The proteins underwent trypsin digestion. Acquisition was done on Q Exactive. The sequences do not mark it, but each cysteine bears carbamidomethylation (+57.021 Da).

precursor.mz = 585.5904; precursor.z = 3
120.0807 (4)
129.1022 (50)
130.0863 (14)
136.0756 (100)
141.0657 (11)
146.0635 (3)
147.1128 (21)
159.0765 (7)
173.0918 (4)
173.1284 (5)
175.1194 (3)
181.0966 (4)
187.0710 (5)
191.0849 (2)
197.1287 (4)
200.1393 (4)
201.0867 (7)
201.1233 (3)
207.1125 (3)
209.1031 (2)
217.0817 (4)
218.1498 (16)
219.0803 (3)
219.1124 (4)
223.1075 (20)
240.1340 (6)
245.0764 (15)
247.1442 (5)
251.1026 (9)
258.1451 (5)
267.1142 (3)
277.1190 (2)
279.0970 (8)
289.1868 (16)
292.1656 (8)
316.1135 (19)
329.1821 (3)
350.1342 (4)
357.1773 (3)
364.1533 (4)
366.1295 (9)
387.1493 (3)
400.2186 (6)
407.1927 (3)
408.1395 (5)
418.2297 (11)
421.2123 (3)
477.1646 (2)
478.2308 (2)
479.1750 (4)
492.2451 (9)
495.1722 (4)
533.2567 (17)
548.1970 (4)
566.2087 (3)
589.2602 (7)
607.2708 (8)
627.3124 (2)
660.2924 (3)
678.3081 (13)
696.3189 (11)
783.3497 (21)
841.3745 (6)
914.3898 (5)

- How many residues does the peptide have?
  15 residues.

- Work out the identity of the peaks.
  * 129.1022 = y1-H2O
* 130.0863 = y1-NH3
* 136.0756 = immonium Y
* 147.1128 = y1
* 159.0765 = a2
* 173.0918 = internal EA-CO
* 187.0710 = b2
* 191.0849 = internal MS-CO
* 200.1393 = y2-H2O
* 201.0867 = internal EA
* 201.1233 = y2-NH3
* 217.0817 = internal DE-CO
* 218.1498 = y2
* 219.0803 = internal MS
* 223.1075 = internal SY-CO
* 240.1340 = internal KE-H2O
* 245.0764 = internal DE
* 251.1026 = internal SY
* 258.1451 = internal KE
* 279.0970 = internal DY
* 289.1868 = y3
* 292.1656 = internal YK
* 316.1135 = internal DEA
* 329.1821 = internal KEA
* 350.1342 = b3
* 366.1295 = internal SYD
* 387.1493 = internal DEAA
* 400.2186 = y4-H2O
* 407.1927 = internal DYK
* 408.1395 = internal YDE
* 418.2297 = y4
* 478.2308 = b4
* 479.1750 = internal YDEA
* 492.2451 = internal YKEA
* 495.1722 = internal SYDE
* 533.2567 = y5
* 589.2602 = b5-H2O
* 607.2708 = b5
* 660.2924 = b6-H2O
* 678.3081 = b6
* 696.3189 = y6
* 783.3497 = y7
* 841.3745 = b7
* 914.3898 = y8

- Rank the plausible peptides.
  1) ADYKEAYMSYDEAAK: very strong, 99%

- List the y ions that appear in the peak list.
  y1, y2, y3, y4, y5, y6, y7 and y8.

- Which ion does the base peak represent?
  That's immonium Y at m/z 136.0756, in other words the immonium ion of tyrosine.

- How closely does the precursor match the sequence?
  Since the calculated m/z is 585.5908, the error works out to -0.7 ppm.